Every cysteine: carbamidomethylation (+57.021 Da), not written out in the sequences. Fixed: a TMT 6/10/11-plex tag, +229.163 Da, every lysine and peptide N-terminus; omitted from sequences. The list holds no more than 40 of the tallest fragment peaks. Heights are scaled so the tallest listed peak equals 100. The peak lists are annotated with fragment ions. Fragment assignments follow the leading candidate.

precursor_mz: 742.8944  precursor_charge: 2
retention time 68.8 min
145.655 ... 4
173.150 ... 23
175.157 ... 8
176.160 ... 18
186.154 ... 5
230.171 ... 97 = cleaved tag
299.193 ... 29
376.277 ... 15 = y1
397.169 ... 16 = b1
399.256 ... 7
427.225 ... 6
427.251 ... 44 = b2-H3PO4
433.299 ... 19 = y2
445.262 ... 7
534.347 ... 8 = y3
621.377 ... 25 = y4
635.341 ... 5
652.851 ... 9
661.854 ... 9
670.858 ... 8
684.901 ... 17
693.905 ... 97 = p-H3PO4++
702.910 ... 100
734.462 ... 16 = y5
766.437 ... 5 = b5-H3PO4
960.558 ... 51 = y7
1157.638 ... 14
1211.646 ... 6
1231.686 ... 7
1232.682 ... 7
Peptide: S(+79.97)QPELSTGK
Confidence: 99%
Modified residues: phosphorylation on S1
Formula: C55[13C]8H108N13[15N]2O23P
Calculated monoisotopic mass: 1483.7689 Da
Mass error: +3.6 ppm
Matched intensity: 58%
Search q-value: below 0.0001
From protein: PEX5-related protein (Pex5l, Q8C437)
Location: 157-165
Organism: Mus musculus
Measured neutral mass: 1483.774 Da
Order not fixed by the main ion series: P3-E4

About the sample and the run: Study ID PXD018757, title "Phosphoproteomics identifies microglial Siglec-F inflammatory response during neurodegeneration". Sampled organism(s): Mus musculus. Sample conditions: method: TMT labelled, phosphopeptide enrichment, LC-MS/MS. Digestion enzyme: trypsin. The technique used to fragment the peptides was HCD.